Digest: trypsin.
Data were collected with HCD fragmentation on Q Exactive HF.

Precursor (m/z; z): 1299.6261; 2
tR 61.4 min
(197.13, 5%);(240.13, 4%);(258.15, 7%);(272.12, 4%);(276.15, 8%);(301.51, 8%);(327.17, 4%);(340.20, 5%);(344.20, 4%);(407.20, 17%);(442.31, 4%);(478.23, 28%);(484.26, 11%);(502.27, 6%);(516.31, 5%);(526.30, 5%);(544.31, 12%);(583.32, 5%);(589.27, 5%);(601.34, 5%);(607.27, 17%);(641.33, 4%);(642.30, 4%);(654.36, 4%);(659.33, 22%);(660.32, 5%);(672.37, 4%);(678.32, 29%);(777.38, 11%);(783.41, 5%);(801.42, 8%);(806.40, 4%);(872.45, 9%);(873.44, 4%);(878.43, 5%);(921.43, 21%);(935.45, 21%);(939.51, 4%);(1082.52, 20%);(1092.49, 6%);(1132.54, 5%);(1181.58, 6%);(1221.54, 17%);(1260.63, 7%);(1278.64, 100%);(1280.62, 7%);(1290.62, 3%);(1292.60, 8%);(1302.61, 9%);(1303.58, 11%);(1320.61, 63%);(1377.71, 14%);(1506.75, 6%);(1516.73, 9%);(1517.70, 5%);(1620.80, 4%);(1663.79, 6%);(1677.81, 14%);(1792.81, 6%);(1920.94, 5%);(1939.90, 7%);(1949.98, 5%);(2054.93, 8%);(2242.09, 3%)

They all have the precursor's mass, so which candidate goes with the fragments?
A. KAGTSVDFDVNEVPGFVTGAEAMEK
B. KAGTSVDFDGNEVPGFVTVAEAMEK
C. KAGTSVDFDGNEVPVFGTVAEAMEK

C fits best. Series b and y, matched ions: 18 for A, 24 for B and 28 for C.

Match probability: 99%
Fragment assignments:
y12: 1278.64
b13: 1320.61
y6: 678.32
y4: 478.23
b7: 659.33
b9: 921.43
y9: 935.45
y10: 1082.52
y3: 407.20
b12: 1221.54
y5: 607.27
y16: 1677.81
y13: 1377.71
b6: 544.31
y7: 777.38
b13-NH3: 1303.58
b15: 1516.73
b13-H2O: 1302.61
y2: 276.15
y19: 2054.93
y12-H2O: 1260.63
y18: 1939.90
y2-H2O: 258.15
b16: 1663.79
int PVFGT: 502.27
y14: 1506.75
b11: 1092.49
y11: 1181.58
y17: 1792.81
y8: 878.43
y5-H2O: 589.27
int PVFGTV: 601.34
int VP: 197.13
b6-H2O: 526.30
b4-H2O: 340.20
b19: 1920.94
a6: 516.31
b7-NH3: 642.30
int AEA: 272.12
b8: 806.40
b3-NH3: 240.13
int PVF: 344.20
y15: 1620.80
b7-H2O: 641.33
prec-H2O^2: 1290.62